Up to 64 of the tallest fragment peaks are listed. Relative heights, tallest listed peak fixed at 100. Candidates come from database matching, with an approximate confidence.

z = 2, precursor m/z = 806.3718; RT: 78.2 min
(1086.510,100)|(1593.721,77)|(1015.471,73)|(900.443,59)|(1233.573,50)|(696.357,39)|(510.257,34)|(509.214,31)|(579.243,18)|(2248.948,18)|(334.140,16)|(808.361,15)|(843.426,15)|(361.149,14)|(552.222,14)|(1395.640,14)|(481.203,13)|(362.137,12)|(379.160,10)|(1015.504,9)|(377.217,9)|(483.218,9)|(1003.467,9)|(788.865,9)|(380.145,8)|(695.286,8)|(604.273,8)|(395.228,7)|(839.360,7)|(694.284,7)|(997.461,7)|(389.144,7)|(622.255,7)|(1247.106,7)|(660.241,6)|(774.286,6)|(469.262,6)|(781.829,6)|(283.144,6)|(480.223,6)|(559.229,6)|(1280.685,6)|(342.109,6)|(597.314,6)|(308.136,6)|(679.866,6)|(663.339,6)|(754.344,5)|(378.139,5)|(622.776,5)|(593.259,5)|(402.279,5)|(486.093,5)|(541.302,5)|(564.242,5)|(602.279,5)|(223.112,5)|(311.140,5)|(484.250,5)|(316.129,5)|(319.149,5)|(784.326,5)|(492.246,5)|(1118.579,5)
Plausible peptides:
#1 QSYFADGFSVDFTK (99%)
Precursor mass error: +2.3 ppm
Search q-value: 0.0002
Protein: Thyroxine-binding globulin (LOC116065880, A0A8C9YIC8)
Position in protein: 162-175
Precursor neutral mass: 1610.729 Da
Order taken from the database: Q1-Y3, S9-V10, F12-K14
Peak annotations:
m/z 395.228: y3
m/z 510.257: y4
m/z 696.357: y6
m/z 843.426: y7
m/z 900.443: y8
m/z 1015.471: y9
m/z 1086.510: y10
m/z 1233.573: y11
m/z 379.160: b3
m/z 377.217: y3-H2O
m/z 492.246: y4-H2O
m/z 997.461: y9-H2O
m/z 361.149: b3-H2O
m/z 362.137: b3-NH3
m/z 694.284: b6-H2O
m/z 283.144: YF-CO internal
m/z 311.140: YF internal
m/z 334.140: FAD internal

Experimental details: The digesting enzyme was trypsin. Measurements were performed with timsTOF Pro as the instrument.